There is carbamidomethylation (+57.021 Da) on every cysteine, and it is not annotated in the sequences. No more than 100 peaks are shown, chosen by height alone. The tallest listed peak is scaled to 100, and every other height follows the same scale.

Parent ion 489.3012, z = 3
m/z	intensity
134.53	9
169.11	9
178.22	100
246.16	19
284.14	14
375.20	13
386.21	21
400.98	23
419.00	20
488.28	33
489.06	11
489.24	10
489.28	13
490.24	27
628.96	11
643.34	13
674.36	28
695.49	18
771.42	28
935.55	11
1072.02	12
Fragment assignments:
- y2, 246.16
- y3, 375.20
- y5, 674.36
- y6, 771.42
- y6²⁺, 386.21
- b5, 695.49
Hits: {"LK[GG]LLLPWLEAR": 0.90}
Mods: a diglycine remnant of ubiquitin on K2
Chemical formula: C70H116N18O16
Intensity explained: 29%
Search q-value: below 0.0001
Protein: Clathrin heavy chain 1 (CLTC, Q00610)
Location: 855-865
Neutral mass: 1464.882 Da
Order not fixed by the main ion series: L1-L5, W7-L8, A10-R11

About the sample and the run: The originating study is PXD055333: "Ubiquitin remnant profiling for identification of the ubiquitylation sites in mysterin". Sampled organism(s): Homo sapiens. Sample conditions: strain: HEK293T; material: cells; genotype: mysterin RING finger and ATPase mutant (H4014N/K2426A/K2775A) overexpression; extract: K-ε-GG ubiquitin remnant peptide enrichment. For digestion, trypsin was used. MS2 spectra: HCD, acquired on Orbitrap Fusion Lumos.